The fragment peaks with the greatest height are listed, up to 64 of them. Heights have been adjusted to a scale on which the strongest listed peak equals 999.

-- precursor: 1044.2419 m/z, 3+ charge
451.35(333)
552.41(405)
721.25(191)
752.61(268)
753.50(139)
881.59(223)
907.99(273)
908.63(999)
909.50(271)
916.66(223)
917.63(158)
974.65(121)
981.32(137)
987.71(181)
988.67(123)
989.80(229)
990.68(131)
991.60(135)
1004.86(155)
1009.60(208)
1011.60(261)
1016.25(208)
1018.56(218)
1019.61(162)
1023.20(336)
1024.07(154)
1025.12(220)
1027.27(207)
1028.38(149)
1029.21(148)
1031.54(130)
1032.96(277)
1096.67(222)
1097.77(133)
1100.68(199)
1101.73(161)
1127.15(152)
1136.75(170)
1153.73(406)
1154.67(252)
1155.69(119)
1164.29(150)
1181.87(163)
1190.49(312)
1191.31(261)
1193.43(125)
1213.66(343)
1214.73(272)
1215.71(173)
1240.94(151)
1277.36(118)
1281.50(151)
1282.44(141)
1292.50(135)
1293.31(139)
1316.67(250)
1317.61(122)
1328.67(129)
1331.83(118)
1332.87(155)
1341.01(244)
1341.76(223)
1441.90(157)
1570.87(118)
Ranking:
* [TMTpro]-LNVWVALLNLENMYGSQESLTK[TMTpro]: 0.99
Chemical formula: C129[13C]14H230N30[15N]4O41S | Calculated mass: 3129.7030 Da | Error: +0.3 ppm | Share of listed intensity explained: 46% | Bond coverage: 12 of 21 | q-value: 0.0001 | Protein: Protein RRP5 homolog (PDCD11, Q14690) | Residues: 1658-1679 | Observed mass: 3129.704 Da | Order not shown by the fragments: L1-V5, N9-M13, S19-L20
Ion assignments:
mz,ion
451.35,y1+
552.41,y2+
752.61,y4+
753.50,y4+ 13C
881.59,y5+
907.99,b13++
916.66,b5+
917.63,b5+ 13C
987.71,b6+
988.67,b6+ 13C
989.80,b14++
991.60,y6-H2O+
1009.60,y6+
1016.25,y15++
1096.67,y7+
1097.77,y7+ 13C
1100.68,b7+
1101.73,b7+ 13C
1153.73,y8+
1154.67,y8+ 13C
1190.49,b18++
1213.66,b8+
1214.73,b8+ 13C
1316.67,y9+
1317.61,y9+ 13C
1331.83,b21-H2O++
1341.01,b21++

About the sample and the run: The sample was sourced from Homo sapiens. Conditions of this sample: strain: HEK293T; material: cultured cells; extract: AHA-labelled newly synthesized proteins, streptavidin enrichment. Enzymatic digestion was performed using trypsin. The spectra come from Orbitrap Fusion Lumos, and fragmentation was by CID. Fragments were measured at unit resolution, so match them within 0.5 m/z.